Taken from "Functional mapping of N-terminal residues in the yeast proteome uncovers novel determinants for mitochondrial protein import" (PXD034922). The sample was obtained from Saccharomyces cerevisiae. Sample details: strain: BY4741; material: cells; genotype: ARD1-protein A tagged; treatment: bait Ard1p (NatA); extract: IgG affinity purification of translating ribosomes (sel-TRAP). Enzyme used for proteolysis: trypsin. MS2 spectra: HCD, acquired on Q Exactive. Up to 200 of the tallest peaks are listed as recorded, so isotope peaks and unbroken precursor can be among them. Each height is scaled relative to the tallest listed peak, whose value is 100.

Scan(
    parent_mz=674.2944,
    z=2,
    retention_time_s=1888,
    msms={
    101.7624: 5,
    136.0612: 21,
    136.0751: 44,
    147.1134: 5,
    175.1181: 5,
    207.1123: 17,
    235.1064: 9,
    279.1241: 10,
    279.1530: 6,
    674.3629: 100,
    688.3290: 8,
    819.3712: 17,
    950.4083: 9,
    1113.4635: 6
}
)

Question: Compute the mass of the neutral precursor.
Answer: 1346.574 Da; that is (m/z − 1.00728) times 2.

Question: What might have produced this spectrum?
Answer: YAYMMNSQSPR (0.99)

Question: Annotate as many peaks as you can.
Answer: 136.08: imm Y, 175.12: y(1)+, 207.11: a(2)+, 235.11: b(2)+, 688.33: y(6)+, 819.37: y(7)+, 950.41: y(8)+, 1113.46: y(9)+

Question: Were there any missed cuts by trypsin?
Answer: No missed sites.

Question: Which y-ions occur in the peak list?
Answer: y1, y6, y7, y8 and y9.